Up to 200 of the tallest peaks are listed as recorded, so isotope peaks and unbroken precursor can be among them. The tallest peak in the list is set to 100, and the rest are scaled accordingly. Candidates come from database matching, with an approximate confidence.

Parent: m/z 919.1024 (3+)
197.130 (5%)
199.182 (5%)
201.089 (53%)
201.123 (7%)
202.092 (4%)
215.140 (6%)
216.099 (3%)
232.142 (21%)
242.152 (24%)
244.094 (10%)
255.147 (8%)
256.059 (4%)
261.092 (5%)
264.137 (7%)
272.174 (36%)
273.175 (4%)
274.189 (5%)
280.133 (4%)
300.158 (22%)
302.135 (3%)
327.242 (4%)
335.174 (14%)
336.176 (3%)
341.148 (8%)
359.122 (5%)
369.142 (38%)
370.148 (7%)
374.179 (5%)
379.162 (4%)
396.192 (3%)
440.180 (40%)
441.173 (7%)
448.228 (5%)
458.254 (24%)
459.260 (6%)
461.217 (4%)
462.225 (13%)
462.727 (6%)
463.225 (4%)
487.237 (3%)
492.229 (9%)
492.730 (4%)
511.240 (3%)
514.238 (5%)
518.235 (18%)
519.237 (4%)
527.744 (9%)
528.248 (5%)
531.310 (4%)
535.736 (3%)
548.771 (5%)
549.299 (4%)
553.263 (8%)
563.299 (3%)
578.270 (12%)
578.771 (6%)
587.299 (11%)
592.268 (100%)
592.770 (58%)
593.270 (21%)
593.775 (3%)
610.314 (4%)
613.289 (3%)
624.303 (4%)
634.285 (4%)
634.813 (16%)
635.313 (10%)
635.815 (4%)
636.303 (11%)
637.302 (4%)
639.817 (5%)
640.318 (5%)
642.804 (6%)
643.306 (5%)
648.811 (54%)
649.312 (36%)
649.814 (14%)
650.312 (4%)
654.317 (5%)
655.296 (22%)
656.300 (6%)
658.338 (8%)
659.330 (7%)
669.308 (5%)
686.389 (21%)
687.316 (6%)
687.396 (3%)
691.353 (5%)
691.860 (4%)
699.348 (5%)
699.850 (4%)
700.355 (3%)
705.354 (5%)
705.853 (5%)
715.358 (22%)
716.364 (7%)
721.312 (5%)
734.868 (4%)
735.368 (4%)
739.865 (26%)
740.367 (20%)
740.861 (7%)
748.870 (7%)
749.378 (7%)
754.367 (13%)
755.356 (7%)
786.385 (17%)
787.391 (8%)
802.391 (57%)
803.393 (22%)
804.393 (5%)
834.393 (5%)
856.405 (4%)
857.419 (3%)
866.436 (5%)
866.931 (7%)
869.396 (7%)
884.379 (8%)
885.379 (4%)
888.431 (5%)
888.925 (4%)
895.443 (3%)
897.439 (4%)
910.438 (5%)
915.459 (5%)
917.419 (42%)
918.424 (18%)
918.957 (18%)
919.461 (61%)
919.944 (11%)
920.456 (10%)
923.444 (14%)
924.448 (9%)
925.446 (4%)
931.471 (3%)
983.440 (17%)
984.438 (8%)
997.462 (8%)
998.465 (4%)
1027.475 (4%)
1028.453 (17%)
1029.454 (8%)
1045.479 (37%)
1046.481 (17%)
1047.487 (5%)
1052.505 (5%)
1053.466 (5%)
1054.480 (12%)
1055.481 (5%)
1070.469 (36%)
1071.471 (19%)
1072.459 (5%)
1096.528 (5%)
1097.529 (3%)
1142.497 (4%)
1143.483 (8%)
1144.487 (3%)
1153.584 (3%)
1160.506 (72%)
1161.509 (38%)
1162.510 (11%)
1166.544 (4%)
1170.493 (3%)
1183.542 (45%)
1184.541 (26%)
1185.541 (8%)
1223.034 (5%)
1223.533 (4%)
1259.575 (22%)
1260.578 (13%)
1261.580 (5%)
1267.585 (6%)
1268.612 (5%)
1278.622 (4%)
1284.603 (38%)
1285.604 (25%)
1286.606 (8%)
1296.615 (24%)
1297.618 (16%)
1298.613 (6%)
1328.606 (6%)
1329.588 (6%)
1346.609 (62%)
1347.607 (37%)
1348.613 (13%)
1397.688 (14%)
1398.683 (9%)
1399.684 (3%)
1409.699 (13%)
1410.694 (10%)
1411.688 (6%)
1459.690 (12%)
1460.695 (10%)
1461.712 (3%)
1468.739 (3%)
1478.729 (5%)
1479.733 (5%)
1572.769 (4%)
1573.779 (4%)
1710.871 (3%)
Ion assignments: 272.174 [y2 +PR]; 458.254 [y3 +W]; 587.299 [y4 +E]; 658.338 [y5 +A]; 715.358 [y6 +G]; 802.391 [y7 +S]; 917.419 [y8 +D]; 1045.479 [y9 +Q]; 1160.506 [y10 +D]; 1259.575 [y11 +V]; 1346.609 [y12 +S]; 1459.690 [y13 +I]; 1572.769 [y14 +L]; 201.089 [b2 +AE]; 300.158 [b3 +V]; 687.316 [b6 +YSH]; 786.385 [b7 +V]; 923.444 [b8 +H]; 462.225 [b8^2]; 1054.480 [b9 +M]; 527.744 [b9^2]; 592.268 [b10^2 +E]; 1296.615 [b11 +L]; 648.811 [b11^2]; 1409.699 [b12 +I]; 705.354 [b12^2]; 748.870 [b13^2 +S]; 255.147 [y2-NH3]; 1027.475 [y9-H2O]; 1028.453 [y9-NH3]; 514.238 [y9-H2O^2]; 1142.497 [y10-H2O]; 1143.483 [y10-NH3]; 1328.606 [y12-H2O]; 1329.588 [y12-NH3]; 669.308 [b6-H2O]; 1478.729 [b13-H2O]; 739.865 [b13-H2O^2]; 895.443 [a8]; 1268.612 [a11]; 201.123 [int(IS)]; 216.099 [int(SGA)]; 244.094 [int(DQ)]; 261.092 [int(ME)]; 302.135 [int(SVD)]; 359.122 [int(DQD)]; 374.179 [int(MEL)]; 487.237 [int(VYSH)]; 511.240 [int(HMEL)]; 202.092 [b2 isotope]; 273.175 [y2 isotope]; 459.260 [y3 isotope]; 462.727 [b8^2 isotope]; 463.225 [b8^2 2nd isotope]; 528.248 [b9^2 isotope]; 592.770 [b10^2 isotope]; 593.270 [b10^2 2nd isotope]; 593.775 [b10^2 3rd isotope]; 649.312 [b11^2 isotope]; 649.814 [b11^2 2nd isotope]; 650.312 [b11^2 3rd isotope]; 705.853 [b12^2 isotope]; 716.364 [y6 isotope]; 740.367 [b13-H2O^2 isotope]; 740.861 [b13-H2O^2 2nd isotope]; 787.391 [b7 isotope]; 803.393 [y7 isotope]; 804.393 [y7 2nd isotope]; 918.424 [y8 isotope]; 924.448 [b8 isotope]; 925.446 [b8 2nd isotope]; 1029.454 [y9-NH3 isotope]; 1046.481 [y9 isotope]; 1047.487 [y9 2nd isotope]; 1055.481 [b9 isotope]; 1144.487 [y10-NH3 isotope]; 1161.509 [y10 isotope]; 1162.510 [y10 2nd isotope]; 1260.578 [y11 isotope]; 1261.580 [y11 2nd isotope]; 1297.618 [b11 isotope]; 1298.613 [b11 2nd isotope]; 1347.607 [y12 isotope]; 1348.613 [y12 2nd isotope]; 1410.694 [b12 isotope]; 1411.688 [b12 2nd isotope]; 1460.695 [y13 isotope]; 1479.733 [b13-H2O isotope]; 1573.779 [y14 isotope]
Candidate: AEVYSHVHMELISVDQDSGAEWPR 0.99
Modifications: none; Formula: C120H179N33O40S; Mass error: +5.3 ppm; Share of listed intensity explained: 58%; Bonds covered: 19 of 23; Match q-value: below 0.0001; Order not shown by the fragments: A1-E2, Y4-H6, P23-R24

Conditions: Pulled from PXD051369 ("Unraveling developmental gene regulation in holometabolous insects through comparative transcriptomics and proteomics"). The sample comes from Bombyx mori. Recorded for this sample: material: whole animal; time: egg, freshly laid (white); stage: egg. Proteolysis was carried out with trypsin. Peptides were fragmented with HCD and the spectra were recorded on Orbitrap Exploris 480.